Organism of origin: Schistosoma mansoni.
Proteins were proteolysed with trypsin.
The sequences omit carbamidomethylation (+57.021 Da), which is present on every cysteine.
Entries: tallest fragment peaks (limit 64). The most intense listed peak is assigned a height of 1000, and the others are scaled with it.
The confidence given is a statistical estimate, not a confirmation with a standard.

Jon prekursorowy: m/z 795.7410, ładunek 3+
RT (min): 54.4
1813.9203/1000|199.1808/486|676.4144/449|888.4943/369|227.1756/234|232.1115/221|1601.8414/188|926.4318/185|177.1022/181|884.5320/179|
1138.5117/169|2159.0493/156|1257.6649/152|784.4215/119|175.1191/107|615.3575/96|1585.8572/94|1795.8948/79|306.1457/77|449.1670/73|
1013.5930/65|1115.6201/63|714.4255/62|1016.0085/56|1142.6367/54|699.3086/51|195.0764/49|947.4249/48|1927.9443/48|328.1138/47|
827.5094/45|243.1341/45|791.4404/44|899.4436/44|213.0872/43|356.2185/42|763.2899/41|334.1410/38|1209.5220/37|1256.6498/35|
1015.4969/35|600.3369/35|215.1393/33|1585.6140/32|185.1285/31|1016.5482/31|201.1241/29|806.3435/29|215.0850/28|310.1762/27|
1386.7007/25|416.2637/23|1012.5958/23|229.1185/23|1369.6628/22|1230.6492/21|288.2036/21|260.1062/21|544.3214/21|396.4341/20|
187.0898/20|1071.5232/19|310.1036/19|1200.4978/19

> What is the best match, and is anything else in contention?
LLETDPDTNRDVQPDGAFILR, firm

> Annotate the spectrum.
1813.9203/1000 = y16+|199.1808/486 = a2+|676.4144/449 = y6+|888.4943/369 = y8+|227.1756/234 = b2+|232.1115/221 = ?|1601.8414/188 = y14+|926.4318/185 = ?|177.1022/181 = ?|884.5320/179 = ?|
1138.5117/169 = ?|2159.0493/156 = y19+|1257.6649/152 = ?|784.4215/119 = ?|175.1191/107 = y1+|615.3575/96 = ?|1585.8572/94 = ?|1795.8948/79 = y16-H2O+|306.1457/77 = ?|449.1670/73 = ?|
1013.5930/65 = ?|1115.6201/63 = y10+|714.4255/62 = ?|1016.0085/56 = ?|1142.6367/54 = ?|699.3086/51 = internal PDTNRD|195.0764/49 = ?|947.4249/48 = ?|1927.9443/48 = ?|328.1138/47 = internal DPD|
827.5094/45 = ?|243.1341/45 = internal LE|791.4404/44 = y7+|899.4436/44 = ?|213.0872/43 = internal DP|356.2185/42 = b3+|763.2899/41 = ?|334.1410/38 = ?|1209.5220/37 = ?|1256.6498/35 = ?|
1015.4969/35 = y18++|600.3369/35 = ?|215.1393/33 = internal LE-CO|1585.6140/32 = ?|185.1285/31 = ?|1016.5482/31 = y9+|201.1241/29 = ?|806.3435/29 = ?|215.0850/28 = ?|310.1762/27 = ?|
1386.7007/25 = ?|416.2637/23 = ?|1012.5958/23 = ?|229.1185/23 = ?|1369.6628/22 = b12+|1230.6492/21 = y11+|288.2036/21 = y2+|260.1062/21 = ?|544.3214/21 = ?|396.4341/20 = ?|
187.0898/20 = ?|1071.5232/19 = ?|310.1036/19 = ?|1200.4978/19 = ?